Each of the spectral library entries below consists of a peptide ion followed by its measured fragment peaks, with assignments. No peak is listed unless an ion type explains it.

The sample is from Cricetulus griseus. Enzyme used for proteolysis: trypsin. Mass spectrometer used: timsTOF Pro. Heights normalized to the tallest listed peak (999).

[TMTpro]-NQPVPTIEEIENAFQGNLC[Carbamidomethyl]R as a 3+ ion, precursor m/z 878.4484
```text
743.4350:999 b4
120.0820:591 imm F
547.3130:558 b2
894.4300:252 y7
747.3570:196 y6
619.2960:195 y5
1739.9189:173 b13
570.2790:165 internal-PTIEE
441.2330:135 internal-PTIE
715.4440:132 a4
175.1210:129 y1
1208.5490:127 y10
419.2550:109 b1
941.5330:97 b6
1312.6970:92 b9
519.3200:62 a2
448.2350:58 y3
1054.6250:57 b7
965.4660:56 y8
730.3280:47 y6-NH3
395.2270:46 internal-PVPT
562.2750:44 y4
644.3640:42 b3
```
Match confidence: 0.99